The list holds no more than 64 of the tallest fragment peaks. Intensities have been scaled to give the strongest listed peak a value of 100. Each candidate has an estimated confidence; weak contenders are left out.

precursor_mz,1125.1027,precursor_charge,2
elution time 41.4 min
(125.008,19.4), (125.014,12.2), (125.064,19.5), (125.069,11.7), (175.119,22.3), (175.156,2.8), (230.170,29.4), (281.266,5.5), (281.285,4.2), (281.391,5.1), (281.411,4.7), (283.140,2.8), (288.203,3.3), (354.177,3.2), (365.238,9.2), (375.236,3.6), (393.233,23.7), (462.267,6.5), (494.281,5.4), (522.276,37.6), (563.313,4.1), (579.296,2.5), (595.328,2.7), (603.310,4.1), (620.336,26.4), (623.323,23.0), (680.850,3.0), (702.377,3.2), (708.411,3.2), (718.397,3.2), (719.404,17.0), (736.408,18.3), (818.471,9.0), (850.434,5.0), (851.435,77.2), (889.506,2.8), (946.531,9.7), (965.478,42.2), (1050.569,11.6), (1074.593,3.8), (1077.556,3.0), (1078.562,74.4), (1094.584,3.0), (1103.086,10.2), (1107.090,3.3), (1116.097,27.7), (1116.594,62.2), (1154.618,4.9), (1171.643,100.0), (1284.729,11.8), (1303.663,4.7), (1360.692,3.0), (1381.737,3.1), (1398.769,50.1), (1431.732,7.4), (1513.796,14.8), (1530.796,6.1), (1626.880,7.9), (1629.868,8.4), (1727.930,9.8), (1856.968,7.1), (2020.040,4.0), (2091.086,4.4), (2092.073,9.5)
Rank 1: [TMT6plex]-YETLDNLPQGAVVGTSSLR
Confidence: 0.99
Mods: a TMT 6/10/11-plex tag on the N-terminus; Chemical formula: C95[13C]4H162N25[15N]O33; Calculated mass: 2248.1902 Da; Matched intensity: 86%; Cleavages seen: 18 of 18; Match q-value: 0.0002; Protein's organism: Oceanidesulfovibrio marinus; Precursor neutral mass: 2248.191 Da
Fragment ions:
1171.643 y12
851.435 b5
1078.562 b7
1116.594 precursor-NH3++
1398.769 y14
965.478 b6
522.276 b2
230.170 intact tag
1116.097 precursor-H2O++
620.336 y6
393.233 b1
623.323 b3
175.119 y1
736.408 b4
719.404 y7
1513.796 y15
1284.729 y13
1050.569 a7
1727.930 y17
946.531 y10
365.238 a1
818.471 y8
1629.868 b13
1626.880 y16
1431.732 b11
1856.968 y18
462.267 y4
1530.796 b12
494.281 a2
1154.618 y12-NH3
1303.663 b9
563.313 y5
603.310 y6-NH3
1074.593 y11
375.236 y3
288.203 y2
702.377 y7-NH3
708.411 a4
354.177 int PQGA
718.397 b4-H2O
1381.737 y14-NH3
1360.692 b10
889.506 y9
283.140 int PQG
595.328 a3

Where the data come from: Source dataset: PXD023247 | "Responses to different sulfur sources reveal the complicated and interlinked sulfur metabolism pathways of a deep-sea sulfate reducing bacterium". Sample origin: Oceanidesulfovibrio marinus. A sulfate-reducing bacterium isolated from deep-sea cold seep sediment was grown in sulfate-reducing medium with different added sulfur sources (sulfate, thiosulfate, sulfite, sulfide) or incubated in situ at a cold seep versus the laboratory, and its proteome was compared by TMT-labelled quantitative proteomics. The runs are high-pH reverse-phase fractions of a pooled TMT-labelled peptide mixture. Sample conditions: run type: fraction series; strain: CS1; material: cells. The digestion used trypsin. How were the spectra acquired? On Q Exactive Plus, using HCD.